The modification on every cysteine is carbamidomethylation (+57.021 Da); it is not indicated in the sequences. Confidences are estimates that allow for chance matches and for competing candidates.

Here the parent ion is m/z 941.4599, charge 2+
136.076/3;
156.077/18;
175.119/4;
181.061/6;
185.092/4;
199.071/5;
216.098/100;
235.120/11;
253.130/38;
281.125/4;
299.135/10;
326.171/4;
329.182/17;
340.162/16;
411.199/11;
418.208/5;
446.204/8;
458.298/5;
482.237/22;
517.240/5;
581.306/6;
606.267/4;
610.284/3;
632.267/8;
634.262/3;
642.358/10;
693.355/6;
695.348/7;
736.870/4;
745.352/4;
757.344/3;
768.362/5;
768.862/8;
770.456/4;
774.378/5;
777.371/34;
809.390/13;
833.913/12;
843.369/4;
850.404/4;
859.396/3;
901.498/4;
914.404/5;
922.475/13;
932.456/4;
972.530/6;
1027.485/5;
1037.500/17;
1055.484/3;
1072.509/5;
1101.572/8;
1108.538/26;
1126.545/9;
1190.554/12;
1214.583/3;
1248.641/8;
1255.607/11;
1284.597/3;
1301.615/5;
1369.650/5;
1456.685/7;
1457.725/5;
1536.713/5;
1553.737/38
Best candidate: SQLPSNFADLNNVAASPH
Match probability: 0.99
Alternative assignments: none in contention
Modifications: none
Calculated mass: 1880.9017 Da
Precursor error: +1.9 ppm
Matched intensity: 77%
Cleavages seen: 16 of 17
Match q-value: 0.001
From protein: Peptidase B (pepB, Q7N231)
Location: 354-371
Protein's organism: Photorhabdus laumondii
Specificity: one end was not made by the enzyme
Order not fixed by the main ion series: S1-Q2
What each peak is: [(156.077, "y1"), (185.092, "int PS"), (199.071, "b2-NH3"), (216.098, "b2"), (235.120, "y2-H2O"), (253.130, "y2"), (281.125, "int PSN-H2O"), (299.135, "int PSN"), (329.182, "b3"), (340.162, "y3"), (411.199, "y4"), (446.204, "int PSNF"), (482.237, "y5"), (517.240, "int PSNFA"), (581.306, "y6"), (610.284, "b6-NH3"), (632.267, "int PSNFAD"), (695.348, "y7"), (768.362, "y15-H2O^2+"), (768.862, "y15-NH3^2+"), (774.378, "b7"), (777.371, "y15^2+"), (809.390, "y8"), (833.913, "y16^2+"), (922.475, "y9"), (932.456, "prec-H2O^2+"), (1037.500, "y10"), (1108.538, "y11"), (1255.607, "y12"), (1284.597, "b12-NH3"), (1301.615, "b12"), (1369.650, "y13"), (1456.685, "y14"), (1536.713, "y15-NH3"), (1553.737, "y15")]

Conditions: The sample was sourced from Photorhabdus laumondii. Proteolysis: trypsin. Instrument: Q Exactive.